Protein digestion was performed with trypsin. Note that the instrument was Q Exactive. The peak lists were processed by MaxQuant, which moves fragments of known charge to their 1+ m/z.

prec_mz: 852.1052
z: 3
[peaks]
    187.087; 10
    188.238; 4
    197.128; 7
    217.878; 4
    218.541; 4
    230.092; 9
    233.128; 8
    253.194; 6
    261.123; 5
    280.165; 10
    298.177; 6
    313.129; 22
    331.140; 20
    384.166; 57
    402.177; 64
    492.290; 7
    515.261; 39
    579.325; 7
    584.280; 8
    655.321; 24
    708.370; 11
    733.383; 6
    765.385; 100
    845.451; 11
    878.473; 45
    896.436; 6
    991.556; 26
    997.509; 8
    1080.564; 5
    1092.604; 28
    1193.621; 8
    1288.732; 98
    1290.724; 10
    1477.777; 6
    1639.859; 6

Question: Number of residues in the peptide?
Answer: 23 residues.

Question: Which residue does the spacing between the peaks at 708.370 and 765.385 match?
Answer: Taking the difference yields 57.015, in agreement with glycine (G), residue mass 57.021.

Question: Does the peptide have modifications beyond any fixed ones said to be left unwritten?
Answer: Yes, report carbamylation on the N-terminus.

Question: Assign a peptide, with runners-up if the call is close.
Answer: {"[Carbamyl]-WTAISALEYGMPVTLIGESVFAR": "90%"}

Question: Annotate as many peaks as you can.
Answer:
ion	m/z
y4	492.290
y5 +S	579.325
y6 +E	708.370
y7 +G	765.385
y8 +I	878.473
y9 +L	991.556
y10 +T	1092.604
y12 +PV	1288.732
y15 +YGM	1639.859
b1 +[Carbamyl]-W	230.092
b2 +T	331.140
b3 +A	402.177
b4 +I	515.261
b2-H2O	313.129
b3-H2O	384.166
b5-H2O	584.280
b6-H2O	655.321
internal PV	197.128
internal PVT-H2O	280.165
internal PVT	298.177

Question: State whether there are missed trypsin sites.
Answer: There are none.

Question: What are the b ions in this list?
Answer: b1, b2, b3 and b4.